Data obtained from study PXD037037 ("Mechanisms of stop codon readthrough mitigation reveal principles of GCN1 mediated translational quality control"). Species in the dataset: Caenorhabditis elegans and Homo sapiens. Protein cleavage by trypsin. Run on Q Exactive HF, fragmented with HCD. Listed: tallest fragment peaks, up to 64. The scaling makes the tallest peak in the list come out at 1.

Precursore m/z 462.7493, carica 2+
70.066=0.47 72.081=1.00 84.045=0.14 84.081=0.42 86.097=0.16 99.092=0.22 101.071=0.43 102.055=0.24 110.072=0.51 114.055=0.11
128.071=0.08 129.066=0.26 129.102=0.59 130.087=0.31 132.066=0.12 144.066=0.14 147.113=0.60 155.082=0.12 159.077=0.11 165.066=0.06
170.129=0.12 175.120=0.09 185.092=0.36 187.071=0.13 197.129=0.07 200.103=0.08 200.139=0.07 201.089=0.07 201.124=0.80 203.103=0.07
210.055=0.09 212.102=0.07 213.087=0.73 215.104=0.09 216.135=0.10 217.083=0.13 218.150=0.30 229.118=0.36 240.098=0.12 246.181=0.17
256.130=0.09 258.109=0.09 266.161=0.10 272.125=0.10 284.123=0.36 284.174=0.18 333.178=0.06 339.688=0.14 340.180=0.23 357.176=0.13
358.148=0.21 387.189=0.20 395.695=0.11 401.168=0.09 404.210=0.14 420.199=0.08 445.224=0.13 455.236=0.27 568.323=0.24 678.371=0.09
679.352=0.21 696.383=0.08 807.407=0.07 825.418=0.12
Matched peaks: 147.113 y1 +K, 284.174 y2 +H, 455.236 y4 +GN, 568.323 y5 +L, 696.383 y6 +Q, 825.418 y7 +E, 229.118 b2 +VE, 357.176 b3 +Q, 129.102 y1-H2O, 130.087 y1-NH3, 266.161 y2-H2O, 679.352 y6-NH3, 340.180 y6-NH3++, 807.407 y7-H2O, 404.210 y7-H2O++, 201.124 a2, 72.081 imm(V), 84.045 imm(E-H2O), 84.081 imm(K-NH3), 86.097 imm(L/I), 101.071 imm(Q), 102.055 imm(E), 110.072 imm(H)
Proposed peptides:
1) VEQLGNHK: confident
Calculated monoisotopic mass: 923.4825 Da
Precursor mass error: +1.7 ppm
Explained intensity: 54%
From protein: ABC-type antigen peptide transporter (haf-9, O44897)
Position in protein: 737-744
Species: Caenorhabditis elegans
Residues the ladder does not order: G5-N6